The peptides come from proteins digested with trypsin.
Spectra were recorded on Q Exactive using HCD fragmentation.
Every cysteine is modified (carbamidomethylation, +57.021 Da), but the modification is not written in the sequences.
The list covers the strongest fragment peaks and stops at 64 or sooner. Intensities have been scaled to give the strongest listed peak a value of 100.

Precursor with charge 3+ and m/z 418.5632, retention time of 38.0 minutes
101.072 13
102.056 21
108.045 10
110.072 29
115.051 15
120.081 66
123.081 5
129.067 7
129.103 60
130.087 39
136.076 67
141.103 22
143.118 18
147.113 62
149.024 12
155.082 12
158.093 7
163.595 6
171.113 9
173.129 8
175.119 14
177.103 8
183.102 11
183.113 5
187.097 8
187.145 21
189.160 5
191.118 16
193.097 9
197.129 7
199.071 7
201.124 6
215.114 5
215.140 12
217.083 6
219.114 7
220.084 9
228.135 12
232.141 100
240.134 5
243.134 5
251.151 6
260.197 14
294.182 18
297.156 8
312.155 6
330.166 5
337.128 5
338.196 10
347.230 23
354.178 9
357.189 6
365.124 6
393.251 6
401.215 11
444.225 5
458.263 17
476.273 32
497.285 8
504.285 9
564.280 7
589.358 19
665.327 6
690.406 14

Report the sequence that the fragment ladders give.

Precursor m/z 418.5632 at 3+ works out to 1252.668 Da neutral mass.

Here is the y series, read from the C-terminus and starting from water plus a proton (19.018):
y1 147.113: +128.095 = K
y2 260.197: +113.084 = L/I
y3 347.230: +87.033 = S
y4 476.273: +129.043 = E
y5 589.358: +113.085 = L/I
y6 690.406: +101.048 = T
Difference between MH+ and the last y ion: 563.27 = a gap, left open

Starting from a proton (1.007), the b series reads from the N-terminus:
b? 401.215: +400.208 = a gap, left open
b? 564.280: +163.065 = Y
b? 665.327: +101.047 = T

Putting the steps together: [400.208]YTLESLK. This is not a full sequence. Read L as L or I.

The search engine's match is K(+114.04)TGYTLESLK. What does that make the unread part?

The gap of 400.208 is K(+114.04)TG, calculated 400.207.
The peptide's calculated mass is 1252.666 Da.

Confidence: 0.99
Assignments: 136.076 [immonium Y], 147.113 [y1], 129.103 [y1-18], 130.087 [y1-17], 476.273 [y4], 347.230 [y3], 102.056 [immonium E], 589.358 [y5], 458.263 [y4-18], 690.406 [y6], 260.197 [y2], 401.215 [b3], 564.280 [b4], 665.327 [b5], 163.595 [b2-18(2+)], 312.155 [LES-18 internal], 330.166 [LES internal]